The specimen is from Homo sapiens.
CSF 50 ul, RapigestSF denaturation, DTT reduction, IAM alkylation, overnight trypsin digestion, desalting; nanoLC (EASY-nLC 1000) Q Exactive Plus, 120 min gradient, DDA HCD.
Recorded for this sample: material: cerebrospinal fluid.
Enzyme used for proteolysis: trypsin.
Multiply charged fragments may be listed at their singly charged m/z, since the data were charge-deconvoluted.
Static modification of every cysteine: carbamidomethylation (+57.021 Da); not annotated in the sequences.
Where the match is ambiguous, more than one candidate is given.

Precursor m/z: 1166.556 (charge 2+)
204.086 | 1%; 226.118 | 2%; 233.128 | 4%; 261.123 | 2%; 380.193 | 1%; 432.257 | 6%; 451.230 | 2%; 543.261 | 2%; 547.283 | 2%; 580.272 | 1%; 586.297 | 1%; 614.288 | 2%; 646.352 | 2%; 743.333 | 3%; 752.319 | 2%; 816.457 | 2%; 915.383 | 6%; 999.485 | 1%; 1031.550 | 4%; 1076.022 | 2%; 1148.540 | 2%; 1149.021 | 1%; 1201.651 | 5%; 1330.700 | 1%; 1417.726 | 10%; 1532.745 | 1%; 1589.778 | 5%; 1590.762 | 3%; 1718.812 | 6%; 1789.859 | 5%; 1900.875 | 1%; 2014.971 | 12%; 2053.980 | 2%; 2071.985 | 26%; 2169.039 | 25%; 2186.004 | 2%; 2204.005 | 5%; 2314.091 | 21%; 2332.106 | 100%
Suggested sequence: YPGPQAEGDSEGLSQGLVDREK
Confidence: confident
PTMs: none
Monoisotopic mass: 2331.0979 Da
Matched intensity: 88%
Source protein: Chromogranin-A (CHGA, P10645)
Organism: Homo sapiens
Neutral mass: 2331.097 Da
Residues whose order the peaks leave open: P4-Q5, G12-L13, S14-Q15, G16-L17, R20-E21
Interpreted peaks:
2332.11: precursor
2071.99: y20
2169.04: y21
2014.97: y19
1417.73: y13
432.26: y3
1718.81: y16
915.38: b9
1589.78: y15
1201.65: y11
1789.86: y17
1031.55: y9
233.13: a2
743.33: b7
1076.02: y21-H2O^2
614.29: b6
2053.98: y20-H2O
816.46: y7
2186.00: b21
543.26: b5
547.28: y4
451.23: internal PGPQA
261.12: b2
226.12: internal PQ
646.35: y5
380.19: internal PGPQ
999.49: y19-NH3^2
580.27: internal PGPQAE
1900.88: b19
586.30: a6
1532.75: y14
1330.70: y12